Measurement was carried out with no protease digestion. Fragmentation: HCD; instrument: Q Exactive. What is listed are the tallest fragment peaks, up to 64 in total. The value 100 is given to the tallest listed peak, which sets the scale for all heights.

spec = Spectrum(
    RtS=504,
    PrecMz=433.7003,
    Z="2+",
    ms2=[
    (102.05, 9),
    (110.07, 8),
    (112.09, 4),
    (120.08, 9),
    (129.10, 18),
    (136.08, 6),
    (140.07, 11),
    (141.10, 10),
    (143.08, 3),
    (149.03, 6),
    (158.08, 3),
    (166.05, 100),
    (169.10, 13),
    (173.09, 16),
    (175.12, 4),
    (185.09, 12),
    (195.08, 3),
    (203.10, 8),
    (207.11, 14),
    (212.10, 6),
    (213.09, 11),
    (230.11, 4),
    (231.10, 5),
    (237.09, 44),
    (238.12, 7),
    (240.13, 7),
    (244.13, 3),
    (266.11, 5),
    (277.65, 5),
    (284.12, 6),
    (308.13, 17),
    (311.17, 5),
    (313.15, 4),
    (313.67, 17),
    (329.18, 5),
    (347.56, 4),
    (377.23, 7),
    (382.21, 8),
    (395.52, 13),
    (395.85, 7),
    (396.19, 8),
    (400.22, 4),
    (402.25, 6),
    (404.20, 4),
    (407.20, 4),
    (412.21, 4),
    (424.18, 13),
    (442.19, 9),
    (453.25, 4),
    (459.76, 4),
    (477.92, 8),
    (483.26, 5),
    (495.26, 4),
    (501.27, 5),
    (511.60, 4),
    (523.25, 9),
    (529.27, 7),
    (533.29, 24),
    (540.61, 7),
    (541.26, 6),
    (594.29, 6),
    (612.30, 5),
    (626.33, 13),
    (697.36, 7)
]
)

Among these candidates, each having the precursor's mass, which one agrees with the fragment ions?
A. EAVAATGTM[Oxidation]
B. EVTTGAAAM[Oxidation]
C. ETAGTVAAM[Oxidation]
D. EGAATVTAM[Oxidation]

Candidate C. Matching the b and y ions to the spectrum gives 1 for A, 3 for B, 5 for C and 2 for D.

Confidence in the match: secure, 98%
Peak labels: a1 at 102.05; y1 at 166.05; y2-CH4SO at 173.09; a2 at 203.10; internal TAG-H2O at 212.10; b2-H2O at 213.09; internal TAG at 230.11; b2 at 231.10; y2 at 237.09; y3-CH4SO at 244.13; b3-H2O at 284.12; y3 at 308.13; internal AGTV at 329.18; y4 at 407.20; b5-H2O at 442.19; y6-CH4SO at 501.27; b6-H2O at 541.26; b7-H2O at 612.30